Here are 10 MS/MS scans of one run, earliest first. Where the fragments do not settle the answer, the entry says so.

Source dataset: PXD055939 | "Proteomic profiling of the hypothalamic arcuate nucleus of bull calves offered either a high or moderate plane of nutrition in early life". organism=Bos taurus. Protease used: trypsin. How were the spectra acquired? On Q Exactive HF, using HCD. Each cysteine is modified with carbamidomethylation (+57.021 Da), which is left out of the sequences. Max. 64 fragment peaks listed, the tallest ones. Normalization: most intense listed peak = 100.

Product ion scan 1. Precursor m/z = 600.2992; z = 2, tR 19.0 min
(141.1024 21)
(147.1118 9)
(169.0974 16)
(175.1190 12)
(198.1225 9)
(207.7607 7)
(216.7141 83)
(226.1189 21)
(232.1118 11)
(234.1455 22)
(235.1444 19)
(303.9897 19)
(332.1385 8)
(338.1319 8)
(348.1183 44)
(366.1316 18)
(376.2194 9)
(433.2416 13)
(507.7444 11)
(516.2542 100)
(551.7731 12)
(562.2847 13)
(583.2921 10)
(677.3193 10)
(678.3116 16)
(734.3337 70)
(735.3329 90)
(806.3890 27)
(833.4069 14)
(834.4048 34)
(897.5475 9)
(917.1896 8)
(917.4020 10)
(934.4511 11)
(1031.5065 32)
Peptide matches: unidentified

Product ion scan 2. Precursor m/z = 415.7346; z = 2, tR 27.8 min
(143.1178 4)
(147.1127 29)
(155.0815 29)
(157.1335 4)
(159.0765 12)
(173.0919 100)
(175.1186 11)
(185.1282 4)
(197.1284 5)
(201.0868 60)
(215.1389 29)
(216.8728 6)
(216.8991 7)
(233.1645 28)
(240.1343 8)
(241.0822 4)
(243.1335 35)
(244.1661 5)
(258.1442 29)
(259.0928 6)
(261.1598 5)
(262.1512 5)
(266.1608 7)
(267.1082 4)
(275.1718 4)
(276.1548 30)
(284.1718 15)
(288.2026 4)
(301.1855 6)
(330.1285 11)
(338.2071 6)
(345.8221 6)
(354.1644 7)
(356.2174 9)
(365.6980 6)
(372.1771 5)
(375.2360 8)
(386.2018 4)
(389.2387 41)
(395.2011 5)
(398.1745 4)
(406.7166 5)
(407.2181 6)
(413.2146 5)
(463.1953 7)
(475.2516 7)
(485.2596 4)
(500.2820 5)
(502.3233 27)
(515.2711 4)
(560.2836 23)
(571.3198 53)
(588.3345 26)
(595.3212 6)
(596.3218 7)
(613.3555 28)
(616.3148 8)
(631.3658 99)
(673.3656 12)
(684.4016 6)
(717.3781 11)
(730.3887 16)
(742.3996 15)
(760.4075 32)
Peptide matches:
1) LELAEQK (fair, 65%)
2) something unlisted (speculative, 35%)
Fragment annotation: {"147.1127": "y1 +K", "275.1718": "y2 +Q", "475.2516": "y4 +AE", "588.3345": "y5 +L", "717.3781": "y6 +E", "243.1335": "b2 +LE", "356.2174": "b3 +L", "258.1442": "y2-NH3", "386.2018": "y3-H2O", "338.2071": "b3-H2O", "215.1389": "a2", "407.2181": "precursor-NH3^2"}

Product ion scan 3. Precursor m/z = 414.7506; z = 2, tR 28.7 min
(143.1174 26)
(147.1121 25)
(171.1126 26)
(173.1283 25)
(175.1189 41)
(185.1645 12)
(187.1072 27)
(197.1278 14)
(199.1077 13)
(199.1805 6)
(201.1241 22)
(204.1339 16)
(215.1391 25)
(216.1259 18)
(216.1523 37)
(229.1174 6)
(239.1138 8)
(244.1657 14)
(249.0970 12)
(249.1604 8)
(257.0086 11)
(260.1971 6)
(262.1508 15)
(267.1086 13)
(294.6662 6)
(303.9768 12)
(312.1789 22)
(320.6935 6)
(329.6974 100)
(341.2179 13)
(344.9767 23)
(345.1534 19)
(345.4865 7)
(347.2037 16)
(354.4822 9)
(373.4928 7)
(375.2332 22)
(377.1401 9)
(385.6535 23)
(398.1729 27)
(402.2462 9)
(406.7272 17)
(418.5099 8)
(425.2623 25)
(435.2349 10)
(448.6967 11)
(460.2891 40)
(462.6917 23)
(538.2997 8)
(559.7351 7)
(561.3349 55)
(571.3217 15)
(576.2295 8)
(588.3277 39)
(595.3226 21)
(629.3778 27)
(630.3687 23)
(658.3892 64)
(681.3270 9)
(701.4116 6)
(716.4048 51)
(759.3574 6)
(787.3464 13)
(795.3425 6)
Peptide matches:
1) VAPTLTAR (fair, 80%)
2) something unlisted (speculative, 20%)
Fragment annotation: {"175.1189": "y1 +R", "347.2037": "y3 +TA", "460.2891": "y4 +L", "561.3349": "y5 +T", "658.3892": "y6 +P", "329.6974": "y6^2", "171.1126": "b2 +VA", "320.6935": "y6-H2O^2", "143.1174": "a2"}

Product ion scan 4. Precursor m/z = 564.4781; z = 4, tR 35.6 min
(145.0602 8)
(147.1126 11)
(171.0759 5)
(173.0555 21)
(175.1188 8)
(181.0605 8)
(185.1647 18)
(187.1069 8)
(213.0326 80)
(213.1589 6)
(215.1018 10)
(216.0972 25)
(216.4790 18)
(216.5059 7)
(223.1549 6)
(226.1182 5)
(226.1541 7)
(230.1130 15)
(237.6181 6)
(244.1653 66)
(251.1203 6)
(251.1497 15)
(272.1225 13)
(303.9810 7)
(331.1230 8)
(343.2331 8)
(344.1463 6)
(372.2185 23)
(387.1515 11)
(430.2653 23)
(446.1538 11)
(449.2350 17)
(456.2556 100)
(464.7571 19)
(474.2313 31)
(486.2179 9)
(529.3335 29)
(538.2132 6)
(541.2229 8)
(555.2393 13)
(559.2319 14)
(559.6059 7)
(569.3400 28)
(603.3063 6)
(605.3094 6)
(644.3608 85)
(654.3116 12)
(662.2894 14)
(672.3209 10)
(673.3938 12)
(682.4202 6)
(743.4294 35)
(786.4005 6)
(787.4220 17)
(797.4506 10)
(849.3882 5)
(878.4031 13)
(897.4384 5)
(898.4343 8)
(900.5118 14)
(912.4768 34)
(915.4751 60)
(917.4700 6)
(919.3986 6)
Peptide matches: no reliable match
Part of the spectrum fits: SQDDIIPPSR [z=2] - y1 175.1188, b2 216.0972, b3 331.1230, b4 446.1538, y4 456.2556, b5 559.2319, y5 569.3400, b6 672.3209, y6 682.4202, y7 797.4506, y8 912.4768

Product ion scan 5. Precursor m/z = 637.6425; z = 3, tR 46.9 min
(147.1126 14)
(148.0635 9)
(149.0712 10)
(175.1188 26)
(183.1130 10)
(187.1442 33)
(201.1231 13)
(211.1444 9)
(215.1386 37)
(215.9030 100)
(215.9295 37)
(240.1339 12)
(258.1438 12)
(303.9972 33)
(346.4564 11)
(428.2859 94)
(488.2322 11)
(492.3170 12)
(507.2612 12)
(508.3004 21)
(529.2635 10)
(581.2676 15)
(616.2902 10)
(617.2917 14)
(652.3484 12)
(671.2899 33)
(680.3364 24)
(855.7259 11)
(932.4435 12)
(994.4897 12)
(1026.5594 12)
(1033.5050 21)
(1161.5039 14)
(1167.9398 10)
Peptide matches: unassigned

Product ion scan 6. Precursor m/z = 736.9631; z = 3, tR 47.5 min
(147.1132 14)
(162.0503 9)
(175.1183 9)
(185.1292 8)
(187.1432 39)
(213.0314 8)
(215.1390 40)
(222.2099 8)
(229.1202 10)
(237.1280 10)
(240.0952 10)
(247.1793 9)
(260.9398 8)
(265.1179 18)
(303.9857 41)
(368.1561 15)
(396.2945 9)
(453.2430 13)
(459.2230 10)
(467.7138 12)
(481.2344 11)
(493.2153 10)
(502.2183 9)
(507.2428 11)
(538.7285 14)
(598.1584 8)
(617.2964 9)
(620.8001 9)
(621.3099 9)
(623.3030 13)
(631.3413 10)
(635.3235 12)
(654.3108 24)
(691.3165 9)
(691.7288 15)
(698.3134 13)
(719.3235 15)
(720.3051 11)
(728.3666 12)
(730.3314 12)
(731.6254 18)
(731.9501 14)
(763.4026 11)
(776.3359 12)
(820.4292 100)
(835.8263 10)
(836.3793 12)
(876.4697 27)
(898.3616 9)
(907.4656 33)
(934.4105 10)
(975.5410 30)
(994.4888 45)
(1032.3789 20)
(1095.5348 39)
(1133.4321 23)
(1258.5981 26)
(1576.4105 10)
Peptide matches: unidentified

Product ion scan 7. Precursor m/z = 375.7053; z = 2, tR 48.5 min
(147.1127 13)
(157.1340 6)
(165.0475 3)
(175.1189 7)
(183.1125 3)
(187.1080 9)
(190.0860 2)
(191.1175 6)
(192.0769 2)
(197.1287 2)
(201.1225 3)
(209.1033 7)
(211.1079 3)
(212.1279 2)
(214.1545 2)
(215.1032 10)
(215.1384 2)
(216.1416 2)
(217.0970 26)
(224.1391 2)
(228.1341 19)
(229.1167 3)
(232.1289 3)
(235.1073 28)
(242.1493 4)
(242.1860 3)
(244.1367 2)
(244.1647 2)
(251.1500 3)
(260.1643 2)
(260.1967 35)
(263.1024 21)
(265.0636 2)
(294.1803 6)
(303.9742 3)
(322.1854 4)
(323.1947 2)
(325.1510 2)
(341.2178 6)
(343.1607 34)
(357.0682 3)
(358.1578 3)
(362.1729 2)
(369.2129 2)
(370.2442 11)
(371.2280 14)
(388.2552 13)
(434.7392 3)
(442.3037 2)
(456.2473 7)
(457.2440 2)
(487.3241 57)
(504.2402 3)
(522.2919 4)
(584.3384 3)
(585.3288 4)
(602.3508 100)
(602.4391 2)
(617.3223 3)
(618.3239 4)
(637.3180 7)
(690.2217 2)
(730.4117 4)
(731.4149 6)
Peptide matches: no peptide assigned

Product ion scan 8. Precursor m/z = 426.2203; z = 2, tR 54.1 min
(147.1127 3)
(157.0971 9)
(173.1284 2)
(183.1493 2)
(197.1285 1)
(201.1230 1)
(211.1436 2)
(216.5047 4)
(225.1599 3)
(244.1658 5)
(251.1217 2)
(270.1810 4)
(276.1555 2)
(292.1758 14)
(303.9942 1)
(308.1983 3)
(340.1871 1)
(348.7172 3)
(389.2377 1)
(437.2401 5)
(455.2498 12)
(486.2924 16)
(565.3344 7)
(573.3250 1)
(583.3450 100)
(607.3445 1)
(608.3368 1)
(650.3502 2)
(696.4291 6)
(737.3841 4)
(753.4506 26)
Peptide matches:
1) MAYPLEK (fair, 75%)
2) something unlisted (speculative, 25%)
Fragment annotation: {"147.1127": "y1 +K", "276.1555": "y2 +E", "389.2377": "y3 +L", "486.2924": "y4 +P"}

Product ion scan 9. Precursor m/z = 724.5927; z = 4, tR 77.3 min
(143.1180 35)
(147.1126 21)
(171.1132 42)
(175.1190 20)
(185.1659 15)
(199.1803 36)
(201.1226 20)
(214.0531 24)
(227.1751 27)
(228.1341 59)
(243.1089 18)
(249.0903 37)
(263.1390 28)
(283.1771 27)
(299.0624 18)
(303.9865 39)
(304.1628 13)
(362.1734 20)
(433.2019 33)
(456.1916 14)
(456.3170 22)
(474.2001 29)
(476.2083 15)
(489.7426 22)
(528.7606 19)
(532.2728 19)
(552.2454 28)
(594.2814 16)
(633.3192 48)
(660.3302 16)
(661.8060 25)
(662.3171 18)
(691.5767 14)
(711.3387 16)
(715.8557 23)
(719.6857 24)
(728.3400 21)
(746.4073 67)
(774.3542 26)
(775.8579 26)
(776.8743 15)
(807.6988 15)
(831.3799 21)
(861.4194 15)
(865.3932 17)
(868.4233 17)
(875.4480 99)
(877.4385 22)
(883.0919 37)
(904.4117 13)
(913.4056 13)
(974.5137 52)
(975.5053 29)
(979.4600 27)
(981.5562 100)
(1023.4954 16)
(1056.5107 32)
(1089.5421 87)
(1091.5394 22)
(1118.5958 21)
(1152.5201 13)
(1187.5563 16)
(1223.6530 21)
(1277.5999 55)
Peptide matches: not identified
Part of the spectrum fits: VAGMDVELTVEER [z=2] - b2 171.1132, y1 175.1190, b3 228.1341, y2 304.1628, y3 433.2019, b5 474.2001, y4 532.2728, y5 633.3192, y6 746.4073, y7 875.4480, y8 974.5137, y9 1089.5421, y11 1277.5999

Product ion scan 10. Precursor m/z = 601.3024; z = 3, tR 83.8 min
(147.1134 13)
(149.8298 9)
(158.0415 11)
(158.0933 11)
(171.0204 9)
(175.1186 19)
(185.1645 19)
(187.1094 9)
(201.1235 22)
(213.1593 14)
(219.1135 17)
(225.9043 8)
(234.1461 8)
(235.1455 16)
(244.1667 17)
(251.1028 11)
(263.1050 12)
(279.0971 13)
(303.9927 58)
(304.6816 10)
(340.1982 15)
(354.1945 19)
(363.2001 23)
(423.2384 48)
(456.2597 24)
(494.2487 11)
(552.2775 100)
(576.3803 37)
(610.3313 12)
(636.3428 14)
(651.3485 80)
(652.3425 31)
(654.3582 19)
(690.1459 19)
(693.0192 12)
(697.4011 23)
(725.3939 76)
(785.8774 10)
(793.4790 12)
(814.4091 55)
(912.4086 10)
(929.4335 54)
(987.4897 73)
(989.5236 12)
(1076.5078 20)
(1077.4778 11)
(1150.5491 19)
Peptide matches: unknown